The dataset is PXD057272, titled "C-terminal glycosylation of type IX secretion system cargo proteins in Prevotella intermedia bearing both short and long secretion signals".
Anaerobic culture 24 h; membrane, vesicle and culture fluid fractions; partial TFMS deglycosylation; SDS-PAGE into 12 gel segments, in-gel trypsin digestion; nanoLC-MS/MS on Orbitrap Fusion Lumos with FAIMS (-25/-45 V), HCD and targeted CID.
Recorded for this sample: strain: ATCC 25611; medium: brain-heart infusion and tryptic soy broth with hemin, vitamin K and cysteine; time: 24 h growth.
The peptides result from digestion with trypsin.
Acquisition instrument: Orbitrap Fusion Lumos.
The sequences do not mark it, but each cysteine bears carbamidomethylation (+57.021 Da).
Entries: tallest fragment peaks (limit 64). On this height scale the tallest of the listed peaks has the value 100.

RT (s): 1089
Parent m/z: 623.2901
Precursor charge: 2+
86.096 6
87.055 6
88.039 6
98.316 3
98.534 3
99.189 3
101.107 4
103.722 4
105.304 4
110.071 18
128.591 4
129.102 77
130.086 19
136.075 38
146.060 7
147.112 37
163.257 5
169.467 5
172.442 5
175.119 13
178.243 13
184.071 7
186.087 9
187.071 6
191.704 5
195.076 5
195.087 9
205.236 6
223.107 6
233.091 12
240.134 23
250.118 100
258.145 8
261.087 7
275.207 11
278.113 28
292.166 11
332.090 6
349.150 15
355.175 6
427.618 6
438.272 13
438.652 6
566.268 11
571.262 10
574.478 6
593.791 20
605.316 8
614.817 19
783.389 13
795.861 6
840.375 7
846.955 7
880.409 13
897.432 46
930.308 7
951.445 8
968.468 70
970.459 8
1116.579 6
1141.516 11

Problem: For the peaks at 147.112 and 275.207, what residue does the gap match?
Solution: The distance between the peaks is 128.095, which fits the residue mass of lysine (K), 128.095.

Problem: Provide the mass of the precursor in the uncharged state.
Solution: Subtract 1.00728 from the m/z and multiply the result by 2: 1244.566 Da.

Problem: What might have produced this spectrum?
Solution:
- NYANSEEYKK, very high, 99%

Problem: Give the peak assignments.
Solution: 87.055 a1, 101.107 immonium K, 129.102 y1-H2O, 130.086 y1-NH3, 136.075 immonium Y, 147.112 y1, 186.087 AN internal, 250.118 a2, 261.087 b2-NH3, 275.207 y2, 278.113 b2, 292.166 YK internal, 349.150 b3, 438.272 y3, 566.268 y9^2, 783.389 y6, 880.409 y7-NH3, 897.432 y7, 951.445 y8-NH3, 968.468 y8